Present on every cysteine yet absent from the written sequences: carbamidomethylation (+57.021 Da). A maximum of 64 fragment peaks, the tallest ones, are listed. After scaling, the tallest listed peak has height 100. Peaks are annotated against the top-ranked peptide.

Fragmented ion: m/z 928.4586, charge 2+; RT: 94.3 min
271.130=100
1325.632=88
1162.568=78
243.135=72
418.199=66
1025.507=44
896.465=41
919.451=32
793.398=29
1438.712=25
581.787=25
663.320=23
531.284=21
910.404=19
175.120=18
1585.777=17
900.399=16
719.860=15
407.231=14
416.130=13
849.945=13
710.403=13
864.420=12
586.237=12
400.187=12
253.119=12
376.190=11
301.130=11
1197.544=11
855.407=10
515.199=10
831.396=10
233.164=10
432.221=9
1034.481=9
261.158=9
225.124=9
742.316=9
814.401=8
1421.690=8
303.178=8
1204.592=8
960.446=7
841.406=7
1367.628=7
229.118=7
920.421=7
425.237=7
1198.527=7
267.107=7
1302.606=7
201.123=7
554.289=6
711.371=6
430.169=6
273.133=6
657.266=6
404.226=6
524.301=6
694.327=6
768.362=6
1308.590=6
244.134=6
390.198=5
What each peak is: y3 = 407.231; y5 = 710.403; y7 = 896.465; y8 = 1025.507; y9 = 1162.568; y9++ = 581.787; y10 = 1325.632; y10++ = 663.320; y11 = 1438.712; y11++ = 719.860; y12 = 1585.777; y12++ = 793.398; y13++ = 849.945; b2 = 271.130; b3 = 418.199; b4 = 531.284; b6 = 831.396; b7 = 960.446; b10 = 1302.606; b13++ = 855.407; y10-NH3 = 1308.590; y11-NH3 = 1421.690; b2-H2O = 253.119; b3-H2O = 400.187; a2 = 243.135; a3 = 390.198; parent-H2O++ = 919.451; IF-CO internal = 233.164; IF internal = 261.158; HE internal = 267.107; YH internal = 301.130
First choice: (ac)-DIFIYHEGERFPYK - moderate
Measured neutral mass: 1854.903 Da

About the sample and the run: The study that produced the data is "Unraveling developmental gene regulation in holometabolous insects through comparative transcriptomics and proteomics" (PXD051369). The sample was sourced from Bombyx mori. The sample: material: whole animal; time: pupa, day 3 post-pupation; stage: pupa. Protein cleavage by trypsin. Which instrument and fragmentation? Orbitrap Exploris 480 and HCD.